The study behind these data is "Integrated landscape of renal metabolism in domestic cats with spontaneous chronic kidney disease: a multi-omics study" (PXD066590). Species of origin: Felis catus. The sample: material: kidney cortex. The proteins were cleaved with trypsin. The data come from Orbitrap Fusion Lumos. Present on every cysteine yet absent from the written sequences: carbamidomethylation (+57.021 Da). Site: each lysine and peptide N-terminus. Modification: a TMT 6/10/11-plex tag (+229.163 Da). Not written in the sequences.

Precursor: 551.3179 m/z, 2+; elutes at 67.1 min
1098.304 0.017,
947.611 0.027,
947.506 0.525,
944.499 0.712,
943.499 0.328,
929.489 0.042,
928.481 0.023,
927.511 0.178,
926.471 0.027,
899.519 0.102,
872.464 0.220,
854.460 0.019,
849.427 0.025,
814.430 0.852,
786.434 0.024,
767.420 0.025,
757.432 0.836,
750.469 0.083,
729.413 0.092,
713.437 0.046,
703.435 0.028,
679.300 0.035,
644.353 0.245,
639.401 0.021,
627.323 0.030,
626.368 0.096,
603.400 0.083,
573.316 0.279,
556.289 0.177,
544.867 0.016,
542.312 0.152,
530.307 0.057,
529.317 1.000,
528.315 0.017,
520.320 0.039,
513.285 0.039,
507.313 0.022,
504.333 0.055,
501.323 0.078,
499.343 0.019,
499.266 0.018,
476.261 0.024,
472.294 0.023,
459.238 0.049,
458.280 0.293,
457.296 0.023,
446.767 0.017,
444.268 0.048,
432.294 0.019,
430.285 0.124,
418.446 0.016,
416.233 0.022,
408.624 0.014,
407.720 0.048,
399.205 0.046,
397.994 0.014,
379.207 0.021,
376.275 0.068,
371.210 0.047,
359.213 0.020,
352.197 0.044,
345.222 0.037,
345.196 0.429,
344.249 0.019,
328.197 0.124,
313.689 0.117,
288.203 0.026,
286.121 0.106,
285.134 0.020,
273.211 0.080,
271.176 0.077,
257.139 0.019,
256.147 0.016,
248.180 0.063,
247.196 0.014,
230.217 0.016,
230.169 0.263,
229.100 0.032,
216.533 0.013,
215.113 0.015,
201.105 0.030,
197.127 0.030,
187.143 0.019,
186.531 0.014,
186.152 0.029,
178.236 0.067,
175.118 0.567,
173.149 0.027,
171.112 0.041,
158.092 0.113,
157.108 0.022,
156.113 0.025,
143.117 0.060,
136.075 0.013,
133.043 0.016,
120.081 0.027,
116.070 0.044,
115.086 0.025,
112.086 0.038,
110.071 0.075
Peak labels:
y1	175.118
y2	288.203
y3	345.222
y4	476.261
y5	573.316
y6	644.353
y7	757.432
b1	345.196
b2	458.280
b3	529.317
b4	626.368
b6	814.430
b7	927.511
y1-H2O	157.108
y1-NH3	158.092
y2-NH3	271.176
y3-NH3	328.197
y4-NH3	459.238
y5-NH3	556.289
y6-NH3	627.323
a2	430.285
a3	501.323
a6	786.434
a7	899.519
precursor-H2O²⁺	542.312
int(GI-CO)	143.117
int(GI)	171.112
int(PM-CO)	201.105
int(PM)	229.100
int(PMG)	286.121
int(PMGI)	399.205
immonium R-NH3	112.086
whole tag	230.169
Suggested sequence: DLAPMGIR
Match confidence: secure
Chemical formula: C45[13C]4H85N12[15N]O13S | Source protein: Ketoreductase domain-containing protein (HSD17B10, A0ABI7W894) | Location: 185-192 | Organism: Felis catus | Precursor neutral mass: 1100.621 Da | Order not shown by the fragments: none